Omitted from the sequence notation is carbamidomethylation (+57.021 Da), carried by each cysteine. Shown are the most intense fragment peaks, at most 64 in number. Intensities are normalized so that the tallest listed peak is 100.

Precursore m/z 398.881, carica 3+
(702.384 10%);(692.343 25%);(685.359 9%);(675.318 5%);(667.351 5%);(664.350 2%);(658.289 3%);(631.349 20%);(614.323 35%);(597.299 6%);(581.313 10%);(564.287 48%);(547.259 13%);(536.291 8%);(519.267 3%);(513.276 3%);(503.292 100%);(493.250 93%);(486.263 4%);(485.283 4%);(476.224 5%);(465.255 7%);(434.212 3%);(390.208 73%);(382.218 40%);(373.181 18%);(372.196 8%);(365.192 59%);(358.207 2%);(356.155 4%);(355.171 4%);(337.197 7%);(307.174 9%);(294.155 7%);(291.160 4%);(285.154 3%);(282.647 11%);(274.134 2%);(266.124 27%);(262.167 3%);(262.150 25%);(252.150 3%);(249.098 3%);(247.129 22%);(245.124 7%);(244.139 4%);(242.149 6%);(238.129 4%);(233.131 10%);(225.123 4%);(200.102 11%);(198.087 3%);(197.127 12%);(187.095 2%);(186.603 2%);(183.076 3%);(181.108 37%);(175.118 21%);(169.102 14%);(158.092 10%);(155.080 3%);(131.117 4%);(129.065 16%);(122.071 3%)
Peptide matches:
  AHGVQAQLQSR	99%
PTMs: none
Chemical formula: C49H83N19O16
Calculated mass: 1193.6265 Da
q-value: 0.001
Protein: Ammonia monooxygenase subunit B (amoB, A0A060HVN7)
Organism: Nitrososphaera viennensis
Neutral mass: 1193.621 Da
Interpreted peaks: 158.092: y1-NH3, 175.118: y1, 181.108: a2, 186.603: y3-H2O^2, 187.095: y3-NH3^2, 200.102: internal QA, 238.129: a3, 242.149: internal QL, 244.139: y2-H2O, 245.124: y2-NH3, 247.129: b5^2, 252.150: y4^2, 262.150: y2, 266.124: b3, 274.134: b6-NH3^2, 282.647: b6^2, 285.154: internal GVQ, 294.155: internal HGV, 307.174: y5-H2O^2, 337.197: a4, 365.192: b4, 372.196: y3-H2O, 373.181: y3-NH3, 390.208: y3, 465.255: y8^2, 476.224: b5-NH3, 485.283: y4-H2O, 486.263: y4-NH3, 493.250: b5, 503.292: y4, 536.291: a6, 547.259: b6-NH3, 564.287: b6, 614.323: y5-NH3, 631.349: y5, 664.350: a7, 675.318: b7-NH3, 685.359: y6-NH3, 692.343: b7, 702.384: y6

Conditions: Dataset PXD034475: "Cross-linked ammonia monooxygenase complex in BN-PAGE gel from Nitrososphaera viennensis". The sample was sourced from Nitrososphaera viennensis EN76. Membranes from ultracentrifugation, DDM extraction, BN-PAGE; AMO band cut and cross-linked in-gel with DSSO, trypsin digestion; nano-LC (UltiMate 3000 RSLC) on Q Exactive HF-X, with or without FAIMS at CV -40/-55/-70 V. The sample: strain: EN76; material: membrane protein complex (ammonia monooxygenase band); treatment: DSSO cross-linking; medium: freshwater medium with ammonium chloride and pyruvate, continuous culture; extract: DDM membrane extract, BN-PAGE band 7. The protein sample was treated with trypsin for digestion. Fragmentation type: HCD.